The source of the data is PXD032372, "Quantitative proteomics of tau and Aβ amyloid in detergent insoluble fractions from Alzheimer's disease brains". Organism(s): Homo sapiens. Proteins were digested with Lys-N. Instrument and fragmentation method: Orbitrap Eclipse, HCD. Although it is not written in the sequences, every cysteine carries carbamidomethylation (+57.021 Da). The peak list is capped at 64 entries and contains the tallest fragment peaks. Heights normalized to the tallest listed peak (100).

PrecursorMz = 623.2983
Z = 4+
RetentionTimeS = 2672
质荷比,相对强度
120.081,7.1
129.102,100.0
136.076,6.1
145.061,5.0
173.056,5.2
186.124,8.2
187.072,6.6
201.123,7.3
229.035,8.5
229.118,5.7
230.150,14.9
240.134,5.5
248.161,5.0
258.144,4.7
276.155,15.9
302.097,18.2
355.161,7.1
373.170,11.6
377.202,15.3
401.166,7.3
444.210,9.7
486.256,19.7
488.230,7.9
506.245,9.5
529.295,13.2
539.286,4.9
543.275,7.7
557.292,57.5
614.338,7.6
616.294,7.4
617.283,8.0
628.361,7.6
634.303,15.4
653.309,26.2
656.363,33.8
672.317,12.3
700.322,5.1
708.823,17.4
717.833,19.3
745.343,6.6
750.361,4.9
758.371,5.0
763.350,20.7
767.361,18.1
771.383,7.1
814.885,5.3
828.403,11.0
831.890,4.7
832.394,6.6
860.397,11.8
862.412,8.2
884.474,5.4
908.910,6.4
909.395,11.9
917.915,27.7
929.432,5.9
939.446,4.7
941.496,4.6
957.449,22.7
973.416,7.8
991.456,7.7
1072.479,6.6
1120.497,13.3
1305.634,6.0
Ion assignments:
276.155	y2
377.202	y3
506.245	y4
634.303	y5
763.350	y6
862.412	y7
991.456	y8
1120.497	y9
653.309	y11^2
717.833	y12^2
767.361	y13^2
831.890	y14^2
860.397	y15^2
917.915	y16^2
258.144	b2
373.170	b3
486.256	b4
557.292	b5
656.363	b6
771.383	b7
828.403	b8
957.449	b9
750.361	b14^2
814.885	b15^2
488.230	y4-18
616.294	y5-18
617.283	y5-17
745.343	y6-18
708.823	y12-18^2
758.371	y13-18^2
908.910	y16-18^2
909.395	y16-17^2
240.134	b2-18
355.161	b3-18
539.286	b5-18
939.446	b9-18
230.150	a2
529.295	a5
628.361	a6
145.061	N(deam)G-28 internal
173.056	N(deam)G internal
186.124	GK internal
187.072	GE internal
201.123	DI-28 internal
229.118	DI internal
302.097	N(deam)GE internal
401.166	VN(deam)GE internal
444.210	EGKE internal
832.394	y14^2 M+1
Ranked matches:
#1 KEDIAVN(deam)GEVEGKEEVEQETKE (very high, 99%)
Elemental formula: C103H168N26O45
Calculated mass: 2489.1657 Da
Mass error: -0.6 ppm
Bond coverage: 18 of 21
From protein: Neurofilament medium polypeptide (NEFM, P07197)
Position in protein: 797-818
Organism: Homo sapiens
Observed mass: 2489.164 Da
Order taken from the database: K1-E2, G12-K13, K21-E22